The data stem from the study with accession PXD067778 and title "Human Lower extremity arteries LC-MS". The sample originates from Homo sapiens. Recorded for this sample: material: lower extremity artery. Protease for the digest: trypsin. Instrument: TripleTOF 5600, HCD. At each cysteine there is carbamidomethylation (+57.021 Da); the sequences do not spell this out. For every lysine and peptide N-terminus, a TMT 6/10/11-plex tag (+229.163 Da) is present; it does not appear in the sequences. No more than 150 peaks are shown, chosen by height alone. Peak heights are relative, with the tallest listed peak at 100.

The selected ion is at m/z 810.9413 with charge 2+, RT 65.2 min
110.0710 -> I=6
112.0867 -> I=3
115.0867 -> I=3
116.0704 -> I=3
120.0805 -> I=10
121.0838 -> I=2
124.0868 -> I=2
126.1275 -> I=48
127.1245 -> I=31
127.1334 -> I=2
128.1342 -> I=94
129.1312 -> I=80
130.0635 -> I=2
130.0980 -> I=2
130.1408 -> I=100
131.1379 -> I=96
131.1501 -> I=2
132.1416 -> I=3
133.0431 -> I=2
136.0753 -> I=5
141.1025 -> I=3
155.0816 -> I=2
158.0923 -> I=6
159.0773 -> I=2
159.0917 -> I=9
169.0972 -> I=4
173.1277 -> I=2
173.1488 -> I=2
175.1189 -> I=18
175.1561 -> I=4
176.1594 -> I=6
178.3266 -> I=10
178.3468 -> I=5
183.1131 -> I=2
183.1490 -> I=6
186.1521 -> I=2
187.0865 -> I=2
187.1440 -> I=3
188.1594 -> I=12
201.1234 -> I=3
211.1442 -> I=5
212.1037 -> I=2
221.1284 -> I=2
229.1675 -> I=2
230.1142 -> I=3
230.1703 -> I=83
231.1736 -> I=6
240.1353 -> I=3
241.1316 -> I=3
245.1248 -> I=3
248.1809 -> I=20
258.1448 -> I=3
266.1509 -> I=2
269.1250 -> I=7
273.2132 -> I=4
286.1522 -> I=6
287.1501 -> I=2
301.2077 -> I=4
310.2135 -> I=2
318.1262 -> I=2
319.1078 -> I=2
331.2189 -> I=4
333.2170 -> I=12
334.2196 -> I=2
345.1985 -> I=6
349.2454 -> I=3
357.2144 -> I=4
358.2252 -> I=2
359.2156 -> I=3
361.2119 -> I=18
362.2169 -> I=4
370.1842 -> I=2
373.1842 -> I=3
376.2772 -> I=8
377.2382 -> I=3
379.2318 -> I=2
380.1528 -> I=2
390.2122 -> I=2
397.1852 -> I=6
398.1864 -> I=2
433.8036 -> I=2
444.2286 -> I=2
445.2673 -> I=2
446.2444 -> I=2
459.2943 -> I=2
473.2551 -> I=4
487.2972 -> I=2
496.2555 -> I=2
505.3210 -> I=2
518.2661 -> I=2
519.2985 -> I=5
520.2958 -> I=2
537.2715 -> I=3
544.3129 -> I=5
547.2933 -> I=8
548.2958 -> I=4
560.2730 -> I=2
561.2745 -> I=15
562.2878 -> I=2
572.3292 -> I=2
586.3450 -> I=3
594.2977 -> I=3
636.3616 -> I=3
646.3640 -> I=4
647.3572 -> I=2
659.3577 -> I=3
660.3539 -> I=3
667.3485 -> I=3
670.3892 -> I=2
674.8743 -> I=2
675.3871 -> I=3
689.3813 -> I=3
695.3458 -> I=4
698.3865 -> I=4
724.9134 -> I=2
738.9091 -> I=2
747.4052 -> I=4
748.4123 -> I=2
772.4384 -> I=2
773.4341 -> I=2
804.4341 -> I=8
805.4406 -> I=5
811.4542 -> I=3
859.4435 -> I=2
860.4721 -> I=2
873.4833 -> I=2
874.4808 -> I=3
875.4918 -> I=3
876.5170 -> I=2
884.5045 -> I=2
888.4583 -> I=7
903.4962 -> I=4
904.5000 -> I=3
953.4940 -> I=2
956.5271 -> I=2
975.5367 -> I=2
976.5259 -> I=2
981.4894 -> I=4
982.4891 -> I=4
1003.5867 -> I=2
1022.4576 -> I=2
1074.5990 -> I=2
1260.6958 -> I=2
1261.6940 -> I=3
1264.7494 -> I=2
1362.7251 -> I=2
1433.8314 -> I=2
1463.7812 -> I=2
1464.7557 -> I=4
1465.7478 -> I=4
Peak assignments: 175.1189 y1+ | 390.2122 y4+ | 518.2661 y5+ | 874.4808 y9+ | 975.5367 y10+ | 1074.5990 y11+ | 1260.6958 y12+ | 361.2119 b1+ | 547.2933 b2+ | 646.3640 b3+ | 747.4052 b4+ | 804.4341 b5+ | 903.4962 b6+ | 158.0923 y1-NH3+ | 245.1248 y2-NH3+ | 373.1842 y4-NH3+ | 333.2170 a1+ | 519.2985 a2+ | 240.1353 VTG-H2O internal | 258.1448 VTG internal | 357.2144 VTGV internal | 444.2286 WVTG internal | 112.0867 immonium R-NH3 | 159.0917 immonium W | 230.1703 cleaved tag | 126.1275 reporter | 127.1245 reporter | 127.1334 reporter | 128.1342 reporter | 129.1312 reporter | 130.1408 reporter | 131.1379 reporter | 131.1501 reporter | 132.1416 reporter isotope | 231.1736 cleaved tag isotope | 334.2196 a1+ isotope | 362.2169 b1+ isotope | 548.2958 b2+ isotope | 748.4123 b4+ isotope | 805.4406 b5+ isotope | 875.4918 y9+ isotope | 904.5000 b6+ isotope | 1261.6940 y12+ isotope
First choice: MWVTGVVTQGASR, 99%
Mods: only the fixed ones; Calculated monoisotopic mass: 1619.8657 Da; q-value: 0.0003; Order taken from the database: V7-T8, G10-S12